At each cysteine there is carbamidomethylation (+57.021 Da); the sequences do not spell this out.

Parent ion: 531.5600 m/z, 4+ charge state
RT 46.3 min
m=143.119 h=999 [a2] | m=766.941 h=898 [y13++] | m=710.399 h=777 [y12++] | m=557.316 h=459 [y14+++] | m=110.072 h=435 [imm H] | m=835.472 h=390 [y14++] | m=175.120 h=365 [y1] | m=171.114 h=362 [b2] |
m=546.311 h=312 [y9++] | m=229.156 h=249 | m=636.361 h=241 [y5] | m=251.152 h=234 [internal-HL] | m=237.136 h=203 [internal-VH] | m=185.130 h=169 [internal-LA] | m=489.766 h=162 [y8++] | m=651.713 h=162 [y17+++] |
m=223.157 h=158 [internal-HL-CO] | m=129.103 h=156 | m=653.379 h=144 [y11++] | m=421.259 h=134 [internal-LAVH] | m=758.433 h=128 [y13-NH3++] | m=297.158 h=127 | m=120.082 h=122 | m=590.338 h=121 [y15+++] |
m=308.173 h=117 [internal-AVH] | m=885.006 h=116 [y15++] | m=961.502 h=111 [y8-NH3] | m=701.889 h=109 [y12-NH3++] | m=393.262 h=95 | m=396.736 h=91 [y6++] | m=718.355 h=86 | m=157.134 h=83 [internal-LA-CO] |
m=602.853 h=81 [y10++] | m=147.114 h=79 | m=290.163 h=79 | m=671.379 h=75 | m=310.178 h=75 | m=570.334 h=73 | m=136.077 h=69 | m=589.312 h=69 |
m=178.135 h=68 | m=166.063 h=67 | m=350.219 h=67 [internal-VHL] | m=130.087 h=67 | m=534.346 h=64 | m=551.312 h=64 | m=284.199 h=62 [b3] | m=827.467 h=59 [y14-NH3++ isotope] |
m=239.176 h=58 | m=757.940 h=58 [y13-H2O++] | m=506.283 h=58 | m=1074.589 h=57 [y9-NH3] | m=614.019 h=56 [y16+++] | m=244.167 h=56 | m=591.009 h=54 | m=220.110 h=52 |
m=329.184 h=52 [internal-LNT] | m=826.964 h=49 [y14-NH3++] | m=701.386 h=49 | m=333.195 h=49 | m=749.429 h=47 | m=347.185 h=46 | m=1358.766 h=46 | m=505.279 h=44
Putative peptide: AVLAVHLNTLLGERPVQHR
Confidence: 90%
Not ruled out: none
Mods: none
Elemental formula: C94H159N31O25
Calculated mass: 2122.2123 Da
Cleavages seen: 13 of 18
Source protein: Macrophage-capping protein (CAPG, P40121)
Order not shown by the fragments: A1-V2, G12-E13, P15-H18

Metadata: Sample species: Homo sapiens. Peptides were fragmented with HCD.